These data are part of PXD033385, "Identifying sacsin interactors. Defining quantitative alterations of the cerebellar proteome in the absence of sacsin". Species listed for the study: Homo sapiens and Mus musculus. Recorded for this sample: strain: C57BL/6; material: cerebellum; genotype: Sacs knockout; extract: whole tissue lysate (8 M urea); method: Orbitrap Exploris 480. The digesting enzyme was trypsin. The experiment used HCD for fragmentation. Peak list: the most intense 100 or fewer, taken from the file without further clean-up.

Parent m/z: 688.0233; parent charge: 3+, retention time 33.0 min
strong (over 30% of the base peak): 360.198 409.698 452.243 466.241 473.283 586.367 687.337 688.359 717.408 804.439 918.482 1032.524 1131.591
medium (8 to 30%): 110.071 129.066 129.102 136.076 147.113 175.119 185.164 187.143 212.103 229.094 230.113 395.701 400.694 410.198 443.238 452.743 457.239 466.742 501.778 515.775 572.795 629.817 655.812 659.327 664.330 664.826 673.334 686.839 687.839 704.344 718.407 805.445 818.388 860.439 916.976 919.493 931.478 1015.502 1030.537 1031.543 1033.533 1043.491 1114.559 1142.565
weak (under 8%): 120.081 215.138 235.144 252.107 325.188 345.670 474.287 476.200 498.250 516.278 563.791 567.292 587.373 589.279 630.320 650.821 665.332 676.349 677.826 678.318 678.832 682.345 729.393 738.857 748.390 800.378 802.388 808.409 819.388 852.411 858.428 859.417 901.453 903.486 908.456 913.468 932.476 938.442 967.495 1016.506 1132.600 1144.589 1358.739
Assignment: GATLSHHNIVNNSMLIGQR 0.99
Mods: none
Calculated mass: 2061.0538 Da
Mass error: -2.8 ppm
Backbone bonds with an ion: 15 of 18
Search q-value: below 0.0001
Source protein: Medium-chain acyl-CoA ligase ACSF2, mitochondrial (Acsf2, Q8VCW8)
Residues: 272-290
Taxon: Mus musculus
Measured neutral mass: 2061.048 Da
Interpreted peaks: {"1032.52": "y9", "466.24": "b9++", "409.70": "b8++", "586.37": "y5", "717.41": "y6", "473.28": "y4", "804.44": "y7", "918.48": "y8", "360.20": "y3", "1131.59": "y10", "818.39": "b8", "931.48": "b9", "664.33": "b13-H2O++", "110.07": "imm. H", "1015.50": "y9-NH3", "1033.53": "y9 isotope", "673.33": "b13++", "230.11": "b3", "187.14": "TL-CO internal", "1030.54": "b10", "175.12": "y1", "410.20": "b8++ isotope", "572.80": "b11++", "629.82": "b12++", "664.83": "b13-H2O++ isotope", "515.78": "b10++", "704.34": "b7", "466.74": "b9++ isotope", "400.69": "b8-H2O++", "229.09": "NN internal", "805.45": "y7 isotope", "212.10": "b3-H2O", "919.49": "y8 isotope", "916.98": "y16++", "129.07": "b2", "718.41": "y6 isotope", "860.44": "y15++", "457.24": "b9-H2O++", "1031.54": "b10 isotope", "1114.56": "y10-NH3", "819.39": "b8 isotope", "800.38": "b8-H2O", "967.50": "y17++", "748.39": "y13++", "908.46": "y16-NH3++", "1132.60": "y10 isotope", "676.35": "a7", "932.48": "b9 isotope", "682.35": "precursor-NH3+++", "901.45": "y8-NH3", "325.19": "b4-H2O", "665.33": "b13-H2O++ 2nd isotope", "252.11": "HN internal", "587.37": "y5 isotope", "474.29": "y4 isotope", "476.20": "SHHN internal", "630.32": "b12++ isotope", "563.79": "b11-H2O++", "1144.59": "b11", "516.28": "b10++ isotope", "738.86": "b14++", "913.47": "b9-H2O", "1016.51": "y9-NH3 isotope", "215.14": "TL internal", "567.29": "b6", "808.41": "y14-NH3++"}